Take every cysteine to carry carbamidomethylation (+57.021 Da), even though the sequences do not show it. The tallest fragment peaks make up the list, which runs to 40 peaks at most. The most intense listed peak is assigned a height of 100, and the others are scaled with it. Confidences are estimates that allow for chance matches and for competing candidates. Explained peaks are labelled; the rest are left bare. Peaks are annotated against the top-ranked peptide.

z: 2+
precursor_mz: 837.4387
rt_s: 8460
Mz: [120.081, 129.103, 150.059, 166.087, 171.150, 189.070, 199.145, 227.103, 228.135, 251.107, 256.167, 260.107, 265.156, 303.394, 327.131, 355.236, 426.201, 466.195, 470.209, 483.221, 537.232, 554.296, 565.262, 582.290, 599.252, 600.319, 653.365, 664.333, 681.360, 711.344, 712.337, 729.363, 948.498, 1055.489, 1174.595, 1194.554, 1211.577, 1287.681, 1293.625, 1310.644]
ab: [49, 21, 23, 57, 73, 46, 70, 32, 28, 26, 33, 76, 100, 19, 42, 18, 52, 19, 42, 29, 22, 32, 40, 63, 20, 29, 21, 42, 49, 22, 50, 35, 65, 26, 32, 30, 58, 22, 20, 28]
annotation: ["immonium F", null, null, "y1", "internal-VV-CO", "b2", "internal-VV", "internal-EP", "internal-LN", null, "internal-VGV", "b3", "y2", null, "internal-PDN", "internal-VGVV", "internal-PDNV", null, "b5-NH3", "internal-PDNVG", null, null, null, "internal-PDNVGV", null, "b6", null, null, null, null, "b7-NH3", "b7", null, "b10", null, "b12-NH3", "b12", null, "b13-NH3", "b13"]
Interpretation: GMALNLEPDNVGVVVF
Probability correct: 99%
Mods: none
Calculated monoisotopic mass: 1672.8494 Da
Cleavages seen: 9 of 15
From protein: ATP synthase subunit alpha, mitochondrial (blw, P35381)
Protein's organism: Drosophila melanogaster
Neutral mass: 1672.863 Da
Peptide ends: one end was not made by the enzyme
Residues whose order the peaks leave open: G1-M2, L4-L6, P8-N10, V11-G12

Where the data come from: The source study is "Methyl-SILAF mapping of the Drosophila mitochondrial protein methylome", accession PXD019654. Biological source: Drosophila melanogaster. Proteins were cut into peptides with trypsin. Frag. method: HCD.